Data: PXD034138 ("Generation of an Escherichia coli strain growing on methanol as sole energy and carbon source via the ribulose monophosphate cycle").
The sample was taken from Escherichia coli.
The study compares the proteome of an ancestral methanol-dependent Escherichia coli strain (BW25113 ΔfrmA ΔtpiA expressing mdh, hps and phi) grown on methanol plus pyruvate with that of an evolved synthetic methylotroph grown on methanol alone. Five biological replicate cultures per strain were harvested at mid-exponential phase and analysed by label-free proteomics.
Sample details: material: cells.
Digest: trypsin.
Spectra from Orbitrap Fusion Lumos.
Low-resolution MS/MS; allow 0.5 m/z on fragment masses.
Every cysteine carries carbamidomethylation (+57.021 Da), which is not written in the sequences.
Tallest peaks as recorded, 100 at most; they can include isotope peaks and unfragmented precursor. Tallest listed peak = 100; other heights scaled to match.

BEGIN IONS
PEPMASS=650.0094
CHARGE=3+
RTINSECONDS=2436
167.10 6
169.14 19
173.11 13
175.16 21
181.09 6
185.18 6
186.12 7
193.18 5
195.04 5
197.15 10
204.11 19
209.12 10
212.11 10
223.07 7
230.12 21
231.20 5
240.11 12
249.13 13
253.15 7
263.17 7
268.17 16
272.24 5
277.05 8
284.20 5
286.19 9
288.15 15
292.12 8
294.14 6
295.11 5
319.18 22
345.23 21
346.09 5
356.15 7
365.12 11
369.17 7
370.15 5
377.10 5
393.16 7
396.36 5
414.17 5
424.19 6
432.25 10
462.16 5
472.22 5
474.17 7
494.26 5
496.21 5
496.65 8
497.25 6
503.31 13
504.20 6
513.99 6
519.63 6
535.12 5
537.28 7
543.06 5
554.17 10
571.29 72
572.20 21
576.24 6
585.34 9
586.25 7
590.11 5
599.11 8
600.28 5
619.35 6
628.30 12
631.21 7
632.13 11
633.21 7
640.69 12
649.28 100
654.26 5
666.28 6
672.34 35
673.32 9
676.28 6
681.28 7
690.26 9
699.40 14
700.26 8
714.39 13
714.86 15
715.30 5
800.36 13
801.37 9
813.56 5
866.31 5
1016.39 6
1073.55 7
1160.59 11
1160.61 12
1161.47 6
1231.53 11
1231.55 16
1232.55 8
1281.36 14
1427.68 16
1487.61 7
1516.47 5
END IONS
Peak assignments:
- b2, 173.11
- y1, 175.16
- b3-H2O, 212.11
- b3, 230.12
- y5^2, 286.19
- y2, 288.15
- y3, 345.23
- a4, 365.12
- b4, 393.16
- y4, 474.17
- b5-H2O, 503.31
- y10^2, 537.28
- y5, 571.29
- y5 M+1, 572.20
- y6-H2O, 654.26
- y13^2, 666.28
- y6, 672.34
- y6 M+1, 673.32
- b7-H2O, 699.40
- b7-H2O M+1, 700.26
- y14^2, 714.86
- y7, 800.36
- y9, 1016.39
- y10, 1073.55
- y11, 1160.61
- y11 M+1, 1161.47
- y12, 1231.55
- y12 M+1, 1232.55
- y14, 1427.68
Best candidate: TAGYKPVASGSEKTPEGLR
Probability: 0.99
Not ruled out: none close
Modified residues: none
Molecular formula: C84H138N24O29
Precursor error: +0.1 ppm
Cleavages seen: 16 of 18
From protein: ATP-dependent dethiobiotin synthetase BioD 1 (bioD1, Q8X821)
Location: 34-52